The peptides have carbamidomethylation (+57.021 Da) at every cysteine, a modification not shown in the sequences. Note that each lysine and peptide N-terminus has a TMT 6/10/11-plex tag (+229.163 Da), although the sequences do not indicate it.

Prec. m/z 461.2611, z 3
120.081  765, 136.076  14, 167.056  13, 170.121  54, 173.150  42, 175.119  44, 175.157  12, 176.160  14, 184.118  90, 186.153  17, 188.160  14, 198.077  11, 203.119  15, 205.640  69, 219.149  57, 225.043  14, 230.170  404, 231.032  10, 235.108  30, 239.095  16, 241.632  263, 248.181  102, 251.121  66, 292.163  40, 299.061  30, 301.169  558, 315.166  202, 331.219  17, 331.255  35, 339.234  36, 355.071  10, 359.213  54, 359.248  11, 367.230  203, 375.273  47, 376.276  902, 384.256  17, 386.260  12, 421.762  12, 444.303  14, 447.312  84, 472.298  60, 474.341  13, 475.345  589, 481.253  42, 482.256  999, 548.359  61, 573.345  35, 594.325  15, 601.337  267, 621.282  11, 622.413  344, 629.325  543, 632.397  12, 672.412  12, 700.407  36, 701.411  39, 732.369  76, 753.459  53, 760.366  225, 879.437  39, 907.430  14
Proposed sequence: HDFMFVK
Chance of being right: 98%
Mods: only the fixed ones
Elemental formula: C60[13C]8H102N12[15N]2O14S
Calculated monoisotopic mass: 1380.7630 Da
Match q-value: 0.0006
Protein: Dipeptidyl peptidase 8 (DPP8, Q6V1X1)
Species: Homo sapiens
Measured neutral mass: 1380.761 Da
Specificity: one end was not made by the enzyme
Stretches of unproven order: none
Explained peaks:
120.081  765 [F immonium], 136.076  14 [?], 167.056  13 [?], 170.121  54 [?], 173.150  42 [?], 175.119  44 [?], 175.157  12 [?], 176.160  14 [?], 184.118  90 [b1++], 186.153  17 [?], 188.160  14 [?], 198.077  11 [?], 203.119  15 [?], 205.640  69 [?], 219.149  57 [?], 225.043  14 [?], 230.170  404 [intact tag], 231.032  10 [?], 235.108  30 [?], 239.095  16 [?], 241.632  263 [b2++], 248.181  102 [?], 251.121  66 [?], 292.163  40 [?], 299.061  30 [?], 301.169  558 [?], 315.166  202 [b3++], 331.219  17 [?], 331.255  35 [?], 339.234  36 [a1+], 355.071  10 [?], 359.213  54 [?], 359.248  11 [y1-NH3+], 367.230  203 [b1+], 375.273  47 [?], 376.276  902 [y1+], 384.256  17 [?], 386.260  12 [?], 421.762  12 [?], 444.303  14 [?], 447.312  84 [?], 472.298  60 [?], 474.341  13 [?], 475.345  589 [y2+], 481.253  42 [?], 482.256  999 [b2+], 548.359  61 [?], 573.345  35 [?], 594.325  15 [?], 601.337  267 [?], 621.282  11 [?], 622.413  344 [y3+], 629.325  543 [b3+], 632.397  12 [?], 672.412  12 [?], 700.407  36 [?], 701.411  39 [?], 732.369  76 [a4+], 753.459  53 [y4+], 760.366  225 [b4+], 879.437  39 [a5+], 907.430  14 [b5+]

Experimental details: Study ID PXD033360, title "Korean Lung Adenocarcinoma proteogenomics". Taxonomy: Homo sapiens. Sample details: material: lung tissue; clinical group: never-smoker lung adenocarcinoma without EGFR or ALK alteration; extract: tryptic peptides, high-pH reversed-phase fraction, global proteome; fraction: 10. Proteins were subjected to digestion with trypsin. Recorded with HCD fragmentation (instrument: Q Exactive).